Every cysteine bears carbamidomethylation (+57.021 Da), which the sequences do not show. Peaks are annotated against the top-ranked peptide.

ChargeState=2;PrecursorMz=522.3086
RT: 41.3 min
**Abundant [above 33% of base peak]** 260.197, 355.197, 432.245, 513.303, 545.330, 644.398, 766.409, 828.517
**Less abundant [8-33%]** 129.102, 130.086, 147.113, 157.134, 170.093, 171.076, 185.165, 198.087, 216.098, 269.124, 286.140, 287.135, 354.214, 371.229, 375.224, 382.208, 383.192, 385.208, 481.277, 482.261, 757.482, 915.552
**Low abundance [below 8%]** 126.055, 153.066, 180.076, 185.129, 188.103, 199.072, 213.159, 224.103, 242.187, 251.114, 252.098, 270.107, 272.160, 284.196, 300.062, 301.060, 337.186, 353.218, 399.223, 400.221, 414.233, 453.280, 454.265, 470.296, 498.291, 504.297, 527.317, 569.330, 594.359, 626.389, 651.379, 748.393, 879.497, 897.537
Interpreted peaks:
m/z 147.113: y_1
m/z 260.197: y_2
m/z 375.224: y_3
m/z 432.245: y_4
m/z 545.330: y_5
m/z 644.398: y_6
m/z 757.482: y_7
m/z 828.517: y_8
m/z 915.552: y_9
m/z 216.098: b_2
m/z 287.135: b_3
m/z 400.221: b_4
m/z 129.102: y_1-H2O
m/z 130.086: y_1-NH3
m/z 242.187: y_2-H2O
m/z 414.233: y_4-H2O
m/z 527.317: y_5-H2O
m/z 626.389: y_6-H2O
m/z 897.537: y_9-H2O
m/z 198.087: b_2-H2O
m/z 199.072: b_2-NH3
m/z 269.124: b_3-H2O
m/z 270.107: b_3-NH3
m/z 382.208: b_4-H2O
m/z 383.192: b_4-NH3
m/z 481.277: b_5-H2O
m/z 482.261: b_5-NH3
m/z 594.359: b_6-H2O
m/z 651.379: b_7-H2O
m/z 766.409: b_8-H2O
m/z 879.497: b_9-H2O
m/z 188.103: a_2
m/z 513.303: prec-H2O^2+
m/z 157.134: internal AI-CO
m/z 185.129: internal AI
m/z 185.165: internal IV-CO
m/z 213.159: internal IV
m/z 272.160: internal SAI
m/z 284.196: internal AIV
m/z 286.140: internal LGD
m/z 371.229: internal SAIV
m/z 385.208: internal VLGD
m/z 399.223: internal LGDL
Candidate peptides:
- QSAIVLGDLK - 99%
Modifications: none
Monoisotopic mass: 1042.6023 Da
Explained intensity: 86%
Backbone bonds with an ion: 9 of 9
Stretches of unproven order: none

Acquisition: Biological source: Homo sapiens. Fragmentation was carried out by HCD.